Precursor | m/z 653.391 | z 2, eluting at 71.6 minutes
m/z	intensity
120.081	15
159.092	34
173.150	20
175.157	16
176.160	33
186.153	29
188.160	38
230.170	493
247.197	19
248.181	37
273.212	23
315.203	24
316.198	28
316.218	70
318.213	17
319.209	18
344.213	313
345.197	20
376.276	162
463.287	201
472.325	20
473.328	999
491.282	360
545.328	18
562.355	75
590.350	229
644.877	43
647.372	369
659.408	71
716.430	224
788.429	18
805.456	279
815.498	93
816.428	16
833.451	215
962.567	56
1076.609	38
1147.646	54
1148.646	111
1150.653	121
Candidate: [TMT6plex]-NFVGWPK[TMT6plex] - confident, 99%
Molecular formula: C58[13C]8H98N12[15N]2O13; Intensity explained: 86%; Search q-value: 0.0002; From protein: NAD-dependent protein deacylase Sirt4 (Sirt4, Q8IRR5)
Fragment ions: 376.276 is y1, 473.328 is y2, 659.408 is y3, 716.430 is y4, 815.498 is y5, 962.567 is y6, 344.213 is b1, 491.282 is b2, 590.350 is b3, 647.372 is b4, 833.451 is b5, 816.428 is b5-NH3, 316.218 is a1, 463.287 is a2, 562.355 is a3, 805.456 is a5, 644.877 is parent-NH3(2+), 120.081 is Imm-F, 159.092 is Imm-W, 230.170 is intact tag

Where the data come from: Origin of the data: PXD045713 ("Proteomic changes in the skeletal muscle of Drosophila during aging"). The sample originates from Drosophila melanogaster. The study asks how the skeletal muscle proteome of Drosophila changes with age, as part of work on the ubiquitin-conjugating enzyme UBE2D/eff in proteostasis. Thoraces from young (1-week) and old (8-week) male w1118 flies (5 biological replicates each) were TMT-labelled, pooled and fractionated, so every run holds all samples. The sample: run type: fraction series; strain: w1118; material: thorax (skeletal muscle), male; mixed conditions: age 1 week and 8 weeks; fraction: 15. The sample was digested using trypsin. The fragmentation method was HCD, and the measurements were made on Orbitrap Fusion.